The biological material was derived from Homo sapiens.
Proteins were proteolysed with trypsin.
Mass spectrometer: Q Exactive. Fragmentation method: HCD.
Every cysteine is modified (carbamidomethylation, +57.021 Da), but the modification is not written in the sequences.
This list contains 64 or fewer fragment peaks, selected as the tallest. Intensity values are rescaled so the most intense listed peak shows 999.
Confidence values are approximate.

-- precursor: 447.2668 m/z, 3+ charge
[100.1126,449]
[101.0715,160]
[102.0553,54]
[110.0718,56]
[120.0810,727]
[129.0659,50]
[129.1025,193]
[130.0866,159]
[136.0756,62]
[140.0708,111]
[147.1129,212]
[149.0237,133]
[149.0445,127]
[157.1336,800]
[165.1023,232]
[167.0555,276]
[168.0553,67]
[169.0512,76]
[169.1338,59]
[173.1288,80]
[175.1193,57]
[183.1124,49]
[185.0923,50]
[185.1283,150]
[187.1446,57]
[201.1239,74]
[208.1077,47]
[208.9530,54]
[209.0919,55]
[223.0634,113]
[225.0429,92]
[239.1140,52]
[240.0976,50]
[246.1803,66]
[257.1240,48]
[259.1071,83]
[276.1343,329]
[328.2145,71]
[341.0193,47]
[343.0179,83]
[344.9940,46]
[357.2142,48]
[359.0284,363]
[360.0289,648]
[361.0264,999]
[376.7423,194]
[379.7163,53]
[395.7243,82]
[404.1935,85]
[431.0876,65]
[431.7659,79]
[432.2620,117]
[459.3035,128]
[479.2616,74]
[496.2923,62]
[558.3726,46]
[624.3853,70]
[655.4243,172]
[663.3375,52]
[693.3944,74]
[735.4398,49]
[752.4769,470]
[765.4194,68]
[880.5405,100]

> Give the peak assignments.
147.1129 y1; 459.3035 y4; 558.3726 y5; 655.4243 y6; 328.2145 y6++; 752.4769 y7; 376.7423 y7++; 880.5405 y8; 185.1283 b2; 129.1025 y1-H2O; 130.0866 y1-NH3; 432.2620 y8-NH3++; 496.2923 y9-NH3++; 157.1336 a2; 404.1935 internal FQQ; 101.0715 imm. Q; 120.0810 imm. F

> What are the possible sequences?
AIFQQPPVGVRK 0.99